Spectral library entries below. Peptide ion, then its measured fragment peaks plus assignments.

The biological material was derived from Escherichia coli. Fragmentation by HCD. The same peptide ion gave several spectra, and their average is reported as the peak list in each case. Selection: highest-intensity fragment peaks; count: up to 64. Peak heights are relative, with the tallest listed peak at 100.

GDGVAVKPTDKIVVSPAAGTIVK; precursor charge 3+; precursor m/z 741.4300
157.095(14)
173.057(18) b2
184.051(10)
185.165(12)
201.089(13)
215.947(42)
215.998(23)
226.118(12)
230.077(36) b3
240.134(12) internal PAA
244.131(17)
268.947(12)
283.141(52)
284.126(19)
299.057(25)
301.146(32) a4
303.976(27)
311.132(11) b4-18
329.144(22) b4
334.517(10)
355.159(16)
360.027(10)
372.186(26) a5
380.193(15)
398.208(14) internal PAAGT
400.182(41) b5
443.239(12)
471.261(16) a6
493.276(21)
499.251(32) b6
537.300(14)
555.312(14) internal PTDKI
577.325(21)
580.305(17)
582.326(19) b12-18(2+)
588.370(14) y6
591.324(26) b12(2+)
596.295(14)
627.375(68)
628.365(26)
640.857(15) b13(2+)
654.373(20) internal PTDKIV
659.407(19) y7
669.378(18)
743.113(18)
743.384(46)
756.464(100) y8
757.453(33)
783.482(12)
843.485(88) y9
853.481(22) b18(2+)
882.521(14)
924.462(18)
941.449(18)
942.564(78) y10
943.552(28) y10 iso1
944.567(14) y10 iso2
1041.620(56) y11
1042.597(34)
1068.522(24)
1069.573(17)
1154.702(16) y12
1212.628(13)
1230.642(23)
Probability correct: 0.99

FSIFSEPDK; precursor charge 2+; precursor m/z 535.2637
74.061(3)
79.630(3)
84.045(6) E-18 immonium
84.081(6) K-17 immonium
86.097(100) L/I immonium
98.060(3)
101.071(4)
110.072(7)
116.071(11)
120.081(99) F immonium
124.380(7)
124.384(3)
124.390(6)
124.396(10)
124.407(13)
124.411(3)
124.414(5)
124.426(11)
124.433(3)
124.445(4)
129.102(8) y1-18
130.086(4) y1-17
136.076(11)
143.081(5)
143.118(4)
147.113(10) y1
159.091(6)
161.092(7)
162.091(8)
171.076(5)
173.128(12) internal SI-28
175.119(6)
183.149(4)
187.144(3)
189.087(6)
197.128(3)
201.123(4) internal SI
207.113(31) a2
213.087(4) internal PD
213.762(6)
215.139(5)
217.097(7) b2-18
231.097(3)
233.165(7) internal IF-28
235.107(17) b2
244.165(6)
254.149(3)
261.159(3) internal IF
262.139(5) y2
301.784(6)
330.181(6) b3-18
341.181(6) y3-18
359.192(53) y3
451.266(4)
470.224(6) y4-18
488.235(4) y4
559.320(8)
566.293(3)
575.266(15) y5
703.352(6)
722.333(24) y6
816.433(3)
835.417(10) y7
922.450(6) y8
Probability correct: 0.99

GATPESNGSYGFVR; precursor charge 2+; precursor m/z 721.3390
101.071(6) a2
110.071(7)
120.081(12) F immonium
129.066(8) b2
129.102(23)
130.086(6)
136.076(24) Y immonium
147.113(8)
155.081(5) internal AT-18
173.092(5) internal AT
173.129(5)
175.120(24) y1
178.054(8)
181.098(6) internal TP-18
184.108(9)
185.092(12)
199.108(23) internal TP
201.124(8)
210.025(9)
219.113(14)
226.119(8)
227.103(37) internal PE
230.114(22) b3
274.188(6) y2
303.434(29)
310.140(6)
315.167(12)
341.145(11)
428.175(6) internal PESN
478.278(13) y4
528.756(18)
597.779(12) y11-18(2+)
598.276(24) y11-17(2+)
606.785(100) y11(2+)
641.339(12) y5
648.306(21) y12-18(2+)
657.330(21)
657.810(15)
658.325(33)
703.334(11)
704.339(14)
712.847(15)
713.339(10)
728.367(9) y6
785.395(31) y7
871.891(5)
872.420(34)
985.464(19)
986.469(68) y9
1115.513(25) y10
1212.561(48) y11
Probability correct: 0.99

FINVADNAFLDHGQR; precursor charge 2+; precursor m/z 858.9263
120.081(59) F immonium
124.482(8)
124.498(9)
124.509(15)
124.520(7)
124.527(12)
124.538(9)
124.546(9)
124.556(10)
129.102(7)
136.076(10)
147.113(7)
169.097(7)
175.119(15) y1
186.124(40) internal NV-28
209.139(4)
214.118(25) internal NV
228.134(13) internal IN
233.165(82) a2
237.134(6)
244.165(9)
249.159(4)
251.150(4)
260.197(4)
261.159(47) b2
277.154(9)
285.155(10) internal NVA
301.778(16)
303.177(4) y2
327.202(5) internal INV
348.191(13)
355.197(5)
360.198(24) y3
364.234(14)
375.202(100) b3
432.223(4)
446.275(16) a4
474.270(15) b4
480.231(4) y4-17
497.257(94) y4
612.284(23) y5
622.294(4) y11(2+)
628.827(5)
725.368(23) y6
728.849(7) y13(2+)
850.415(4) precursor-17(2+)
872.437(33) y7
943.473(21) y8
1040.490(4) y9-17
1057.516(34) y9
1119.589(17)
1154.528(4) y10-18
1155.519(5) y10-17
1172.543(44) y10
1225.568(4) y11-18
1226.557(8) y11-17
1243.580(75) y11
1254.553(4)
1255.564(8)
1256.645(9)
1342.647(16) y12
1354.634(5)
1439.672(4) y13-17
1456.692(20) y13
Probability correct: 0.99